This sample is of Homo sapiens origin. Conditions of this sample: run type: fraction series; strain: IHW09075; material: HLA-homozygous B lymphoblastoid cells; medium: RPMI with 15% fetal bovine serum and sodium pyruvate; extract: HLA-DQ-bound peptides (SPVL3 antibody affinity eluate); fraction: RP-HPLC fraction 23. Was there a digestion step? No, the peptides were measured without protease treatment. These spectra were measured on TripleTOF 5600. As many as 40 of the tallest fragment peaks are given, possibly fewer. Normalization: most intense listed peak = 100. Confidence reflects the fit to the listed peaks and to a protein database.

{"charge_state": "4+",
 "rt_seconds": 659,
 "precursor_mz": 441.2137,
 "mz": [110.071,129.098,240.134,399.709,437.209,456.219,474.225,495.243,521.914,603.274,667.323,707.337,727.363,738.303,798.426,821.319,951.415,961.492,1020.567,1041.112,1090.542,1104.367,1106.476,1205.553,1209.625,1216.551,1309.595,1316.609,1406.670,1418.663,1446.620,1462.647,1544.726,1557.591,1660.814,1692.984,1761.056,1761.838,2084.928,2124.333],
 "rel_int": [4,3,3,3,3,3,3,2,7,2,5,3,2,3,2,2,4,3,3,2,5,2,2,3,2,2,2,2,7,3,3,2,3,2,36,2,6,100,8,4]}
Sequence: TPTEKDEYACRVNHV
Probability correct: 0.99
PTMs: none | Chemical formula: C74H116N22O26S | Bonds covered: 9 of 14 | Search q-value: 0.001
Labelled peaks:
m/z 727.363: y6
m/z 798.426: y7
m/z 399.709: y7(2+)
m/z 961.492: y8
m/z 1090.542: y9
m/z 1205.553: y10
m/z 603.274: y10(2+)
m/z 667.323: y11(2+)
m/z 1462.647: y12
m/z 521.914: y13(3+)
m/z 1660.814: y14
m/z 1316.609: y11-NH3
m/z 474.225: b8-NH3(2+)
m/z 1761.838: prec
m/z 110.071: immonium H